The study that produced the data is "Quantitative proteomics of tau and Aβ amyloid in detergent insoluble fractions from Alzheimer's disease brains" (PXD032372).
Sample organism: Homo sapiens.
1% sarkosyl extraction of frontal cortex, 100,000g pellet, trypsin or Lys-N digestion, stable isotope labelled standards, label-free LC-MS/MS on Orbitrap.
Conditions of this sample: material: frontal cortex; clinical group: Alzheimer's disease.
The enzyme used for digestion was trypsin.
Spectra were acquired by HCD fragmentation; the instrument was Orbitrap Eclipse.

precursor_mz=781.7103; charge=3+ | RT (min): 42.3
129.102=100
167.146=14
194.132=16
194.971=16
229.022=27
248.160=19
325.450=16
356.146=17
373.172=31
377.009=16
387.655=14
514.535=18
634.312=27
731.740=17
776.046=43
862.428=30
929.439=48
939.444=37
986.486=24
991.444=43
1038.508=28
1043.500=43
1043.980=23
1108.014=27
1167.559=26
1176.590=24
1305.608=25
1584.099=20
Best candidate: KEDIAVN[-17.0265]GEVEGKEEVEQETK, 0.70; alternatively anything else, 0.30
Precursor neutral mass: 2342.109 Da
Matched peaks:
y_1-H2O	129.102
y_2	248.160
b_3-NH3	356.146
b_3	373.172
y_5	634.312
precursor-NH3³⁺	776.046
y_7	862.428
y_17²⁺	929.439
b_9	939.444
y_8	991.444
b_10	1038.508
y_19²⁺	1043.500
y_20²⁺	1108.014
b_11	1167.559
y_10	1176.590
y_11	1305.608